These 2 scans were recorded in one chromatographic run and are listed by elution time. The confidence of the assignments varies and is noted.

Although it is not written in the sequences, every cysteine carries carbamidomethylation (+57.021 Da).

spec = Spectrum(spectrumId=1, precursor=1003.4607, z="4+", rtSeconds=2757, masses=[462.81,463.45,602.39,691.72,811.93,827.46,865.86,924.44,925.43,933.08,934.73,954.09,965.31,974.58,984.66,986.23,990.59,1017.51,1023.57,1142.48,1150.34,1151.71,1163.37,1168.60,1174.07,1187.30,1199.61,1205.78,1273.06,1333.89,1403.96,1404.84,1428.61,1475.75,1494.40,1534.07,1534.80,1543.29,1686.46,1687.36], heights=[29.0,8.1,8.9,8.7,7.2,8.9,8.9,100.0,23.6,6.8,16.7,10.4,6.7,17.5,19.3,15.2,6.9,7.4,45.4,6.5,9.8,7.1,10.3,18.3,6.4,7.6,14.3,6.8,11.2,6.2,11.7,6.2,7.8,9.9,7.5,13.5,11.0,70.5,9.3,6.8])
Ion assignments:
y11: 1168.60
y17(2+): 924.44
y21(2+): 1174.07
y29(2+): 1543.29
b8: 1023.57
b17(2+): 954.09
y6-NH3: 602.39
y8-NH3: 827.46
y11-NH3: 1151.71
y26-H2O(2+): 1428.61
y29-H3PO4(2+): 1494.40
b22-H3PO4(2+): 1205.78
b8-H3PO4(2+) or b7(2+): 463.45
Rank 1: GSS[+79.9663]WQNWPGGAKARTLEQESEQT[+79.9663]PGPARPQSLSQGK
Estimated probability: 30%
Alternative assignments: GS[+79.9663]SWQNWPGGAKARTLEQESEQT[+79.9663]PGPARPQSLSQGK (30%); GSS[+79.9663]WQNWPGGAKARTLEQES[+79.9663]EQTPGPARPQSLSQGK (5%); GS[+79.9663]SWQNWPGGAKARTLEQES[+79.9663]EQTPGPARPQSLSQGK (5%)
Observed mass: 4009.814 Da

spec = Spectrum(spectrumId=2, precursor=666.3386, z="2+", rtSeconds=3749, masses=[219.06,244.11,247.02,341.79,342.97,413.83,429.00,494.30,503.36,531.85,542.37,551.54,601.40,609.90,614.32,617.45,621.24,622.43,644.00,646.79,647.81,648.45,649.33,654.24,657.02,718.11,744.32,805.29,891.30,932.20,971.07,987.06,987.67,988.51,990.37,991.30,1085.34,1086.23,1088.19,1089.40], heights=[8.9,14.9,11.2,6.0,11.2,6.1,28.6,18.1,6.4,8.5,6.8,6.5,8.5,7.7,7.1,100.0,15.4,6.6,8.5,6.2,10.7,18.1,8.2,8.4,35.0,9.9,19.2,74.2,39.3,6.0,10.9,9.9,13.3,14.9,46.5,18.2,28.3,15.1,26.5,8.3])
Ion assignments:
y2 +PK: 244.11
y3 +V: 342.97
y6 +DLF: 718.11
y7 +S: 805.29
y9 +S[+79.9663]I: 1085.34
b2 +FV: 247.02
b3 +S[+79.9663]: 413.83
b5 +IS: 614.32
b9: 1088.19
y9-H3PO4(2+): 494.30
b4-H3PO4: 429.00
b7-H3PO4: 744.32
b8-H3PO4: 891.30
b9-H3PO4: 990.37
a2: 219.06
parent-H3PO4(2+): 617.45
parent-H2O(2+): 657.02
b9-H3PO4+i: 991.30
y9+i: 1086.23
Rank 1: FVS[+79.9663]ISDLFVPK
Estimated probability: 90%
Alternative assignments: none found
Mods: phosphorylation on S3; Precursor error: +3.9 ppm; Matched intensity: 73%; Observed mass: 1330.663 Da

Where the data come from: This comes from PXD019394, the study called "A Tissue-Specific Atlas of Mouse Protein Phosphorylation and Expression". The sample originates from Mus musculus. Conditions of this sample: run type: fraction series; material: testis; extract: phosphopeptides, SCX-IMAC enrichment; fraction: 3. Protease: trypsin. The spectra come from LTQ Orbitrap, and fragmentation was by CID. The fragment scans are low resolution (about ±0.5 m/z).